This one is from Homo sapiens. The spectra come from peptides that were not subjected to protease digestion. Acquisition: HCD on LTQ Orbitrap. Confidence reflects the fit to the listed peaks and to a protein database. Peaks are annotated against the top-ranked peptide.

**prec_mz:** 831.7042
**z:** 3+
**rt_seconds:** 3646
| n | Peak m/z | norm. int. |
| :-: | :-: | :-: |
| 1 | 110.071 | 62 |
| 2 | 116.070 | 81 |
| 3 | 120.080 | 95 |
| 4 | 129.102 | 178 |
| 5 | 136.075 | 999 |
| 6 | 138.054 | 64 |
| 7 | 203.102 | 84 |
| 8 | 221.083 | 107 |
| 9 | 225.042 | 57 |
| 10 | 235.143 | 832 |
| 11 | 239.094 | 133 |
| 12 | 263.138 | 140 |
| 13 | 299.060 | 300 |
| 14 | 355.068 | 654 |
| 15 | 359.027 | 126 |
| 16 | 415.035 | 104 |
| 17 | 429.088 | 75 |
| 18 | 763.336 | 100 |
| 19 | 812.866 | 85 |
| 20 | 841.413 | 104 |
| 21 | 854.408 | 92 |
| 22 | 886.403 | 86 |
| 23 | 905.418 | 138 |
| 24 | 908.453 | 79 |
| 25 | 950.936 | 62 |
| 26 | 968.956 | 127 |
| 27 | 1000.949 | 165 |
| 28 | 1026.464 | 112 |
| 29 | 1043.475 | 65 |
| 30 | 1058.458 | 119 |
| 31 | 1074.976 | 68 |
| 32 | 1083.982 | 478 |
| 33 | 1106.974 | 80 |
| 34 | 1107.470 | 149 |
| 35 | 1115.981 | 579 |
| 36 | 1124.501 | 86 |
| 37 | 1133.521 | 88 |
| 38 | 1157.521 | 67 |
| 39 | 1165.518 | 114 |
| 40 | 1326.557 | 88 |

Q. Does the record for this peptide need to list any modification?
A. Yes. To be listed: oxidation on M19.

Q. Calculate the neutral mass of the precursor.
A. 2492.091 Da, which is the difference m/z − 1.00728 multiplied by 3.

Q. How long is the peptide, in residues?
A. Residue count: 21.

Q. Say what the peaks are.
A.
y1 +P: 116.070
y6: 763.336
y8 +AA: 905.418
y10 +SD: 1107.470
y14++: 812.866
y15++ +F: 886.403
y17++ +TQ: 1000.949
y18++ +D: 1058.458
y19++ +D: 1115.981
y20++ +V: 1165.518
b2 +YV: 263.138
y8-CH4SO: 841.413
y10-CH4SO: 1043.475
y15-CH4SO++: 854.408
y17-CH4SO++: 968.956
y18-CH4SO++: 1026.464
y19-CH4SO++: 1083.982
y19-H2O++: 1106.974
y20-CH4SO++: 1133.521
a2: 235.143
imm. F: 120.080
imm. Y: 136.075

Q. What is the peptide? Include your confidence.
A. YVDDTQFVRFDSDAASQRM[Oxidation]EP
Confidence: almost certain

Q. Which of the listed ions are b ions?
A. b2.